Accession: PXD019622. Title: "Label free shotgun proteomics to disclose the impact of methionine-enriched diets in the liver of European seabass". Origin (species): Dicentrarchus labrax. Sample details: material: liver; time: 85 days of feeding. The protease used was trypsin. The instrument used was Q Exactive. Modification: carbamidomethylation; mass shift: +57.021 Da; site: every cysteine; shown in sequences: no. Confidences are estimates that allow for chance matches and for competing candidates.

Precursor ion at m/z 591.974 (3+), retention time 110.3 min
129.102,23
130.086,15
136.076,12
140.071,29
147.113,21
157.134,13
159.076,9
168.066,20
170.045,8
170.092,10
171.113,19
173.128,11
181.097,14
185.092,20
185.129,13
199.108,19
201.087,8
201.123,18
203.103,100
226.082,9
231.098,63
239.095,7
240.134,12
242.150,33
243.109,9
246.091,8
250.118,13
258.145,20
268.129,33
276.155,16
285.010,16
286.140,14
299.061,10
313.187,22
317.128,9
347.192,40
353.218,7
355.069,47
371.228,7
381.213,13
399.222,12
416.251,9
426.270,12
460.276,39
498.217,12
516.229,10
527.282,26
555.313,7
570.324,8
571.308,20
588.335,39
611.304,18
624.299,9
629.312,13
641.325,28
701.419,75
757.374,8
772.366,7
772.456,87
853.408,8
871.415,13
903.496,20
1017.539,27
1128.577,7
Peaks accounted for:
147.113 y1 +K
276.155 y2 +E
347.192 y3 +A
460.276 y4 +L
588.335 y5 +Q
701.419 y6 +L
772.456 y7 +A
903.496 y8 +M
1017.539 y9 +N
231.098 b2 +TE
516.229 b5 +PTS
629.312 b6 +L
757.374 b7 +Q
871.415 b8 +N
129.102 y1-18
130.086 y1-17
258.145 y2-18
570.324 y5-18
571.308 y5-17
1128.577 y10-17
498.217 b5-18
611.304 b6-18
853.408 b8-18
203.103 a2
157.134 AL-28 internal
171.113 PT-28 internal
173.128 SL-28 internal
181.097 PT-18 internal
185.129 AL internal
199.108 PT internal
201.087 AE internal
201.123 SL internal
242.150 LQ internal
243.109 QN internal
246.091 NM internal
268.129 PTS-18 internal
286.140 PTS internal
313.187 ALQ internal
317.128 NMA internal
399.222 PTSL internal
426.270 ALQL internal
527.282 PTSLQ internal
641.325 PTSLQN internal
Suggested sequence: TEPTSLQNMALQLAEK
Confidence: 0.99
Mods: none; Theoretical neutral mass: 1772.8978 Da; Explained intensity: 78%; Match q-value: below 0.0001; Source protein: Eukaryotic translation initiation factor 3 subunit C (EIF3C, E6ZH39); Protein positions: 847-862; Protein's organism: Dicentrarchus labrax; Stretches of unproven order: T1-E2, P3-S5